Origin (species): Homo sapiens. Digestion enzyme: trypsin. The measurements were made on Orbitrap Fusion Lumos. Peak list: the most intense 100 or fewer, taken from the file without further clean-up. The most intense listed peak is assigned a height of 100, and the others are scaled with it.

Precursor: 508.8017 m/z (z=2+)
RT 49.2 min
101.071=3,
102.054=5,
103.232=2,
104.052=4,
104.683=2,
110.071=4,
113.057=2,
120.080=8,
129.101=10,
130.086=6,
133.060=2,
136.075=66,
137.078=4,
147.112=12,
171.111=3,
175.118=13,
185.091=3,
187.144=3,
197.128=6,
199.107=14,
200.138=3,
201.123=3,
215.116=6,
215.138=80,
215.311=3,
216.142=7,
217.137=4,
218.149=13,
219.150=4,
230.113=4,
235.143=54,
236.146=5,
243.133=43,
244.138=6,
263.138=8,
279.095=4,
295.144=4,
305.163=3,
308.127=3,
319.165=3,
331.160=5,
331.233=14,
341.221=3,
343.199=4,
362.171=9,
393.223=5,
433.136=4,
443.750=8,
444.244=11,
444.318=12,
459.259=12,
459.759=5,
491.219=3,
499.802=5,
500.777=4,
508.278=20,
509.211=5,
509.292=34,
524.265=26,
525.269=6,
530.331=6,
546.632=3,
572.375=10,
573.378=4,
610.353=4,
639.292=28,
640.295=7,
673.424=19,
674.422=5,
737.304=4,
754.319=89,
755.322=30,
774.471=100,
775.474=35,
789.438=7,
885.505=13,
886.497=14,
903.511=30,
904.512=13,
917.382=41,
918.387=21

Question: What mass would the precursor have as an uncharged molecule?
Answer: 1015.589 Da. Working: subtract the proton mass 1.00728 from the m/z, then multiply by 2.

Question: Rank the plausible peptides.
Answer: {"LETTQLLAK": 0.99}

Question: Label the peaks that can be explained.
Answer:
| m/z | ion |
|---|---|
| 101.071 | imm Q |
| 102.054 | imm E |
| 129.101 | y(1)-H2O |
| 130.086 | y(1)-NH3 |
| 147.112 | y(1) |
| 200.138 | y(2)-H2O |
| 201.123 | y(2)-NH3 |
| 215.138 | a(2) |
| 216.142 | a(2) iso1 |
| 218.149 | y(2) |
| 219.150 | y(2) iso1 |
| 230.113 | internal TQ |
| 243.133 | b(2) |
| 244.138 | b(2) iso1 |
| 331.160 | internal TTQ |
| 331.233 | y(3) |
| 343.199 | internal TQL |
| 443.750 | y(8)-NH3 2+ |
| 444.244 | internal TTQL |
| 444.318 | y(4) |
| 572.375 | y(5) |
| 573.378 | y(5) iso1 |
| 673.424 | y(6) |
| 674.422 | y(6) iso1 |
| 774.471 | y(7) |
| 775.474 | y(7) iso1 |
| 885.505 | y(8)-H2O |
| 903.511 | y(8) |
| 904.512 | y(8) iso1 |

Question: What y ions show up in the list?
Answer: y1, y2, y3, y4, y5, y6, y7 and y8.

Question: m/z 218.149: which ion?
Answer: mz=218.149; ion=y(2); description=the last 2 residues (AK), charge 1+

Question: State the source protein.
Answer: Epimerase family protein SDR39U1 (SDR39U1, Q9NRG7), residues 83 to 91.